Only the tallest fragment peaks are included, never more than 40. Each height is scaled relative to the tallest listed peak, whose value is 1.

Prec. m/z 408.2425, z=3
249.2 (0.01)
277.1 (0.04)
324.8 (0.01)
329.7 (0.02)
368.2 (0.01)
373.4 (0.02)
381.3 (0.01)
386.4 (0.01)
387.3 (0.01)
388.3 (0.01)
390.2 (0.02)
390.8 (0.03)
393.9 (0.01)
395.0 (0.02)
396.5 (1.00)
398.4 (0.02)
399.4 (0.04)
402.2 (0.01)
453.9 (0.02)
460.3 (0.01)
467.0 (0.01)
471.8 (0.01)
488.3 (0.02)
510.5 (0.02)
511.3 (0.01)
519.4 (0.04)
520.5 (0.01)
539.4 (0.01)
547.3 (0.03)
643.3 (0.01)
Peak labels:
y5: 547.3
b6-18(2+): 329.7
Rank 1: RIAFSTSSLLK
Chance of being right: 90%
Calculated monoisotopic mass: 1221.7081 Da | Cleavages seen: 1 of 10 | Order not fixed by the main ion series: R1-T6, S7-K11

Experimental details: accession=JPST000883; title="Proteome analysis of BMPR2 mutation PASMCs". In terms of species, the sample is from Mus musculus. Sample details: material: pulmonary artery smooth muscle cells; genotype: BMPR2 mutant, PERK conditional knockout; treatment: hypoxia. The proteins were cleaved with trypsin. These spectra were measured on Orbitrap Fusion ETD. Fragment tolerance: 0.5 m/z.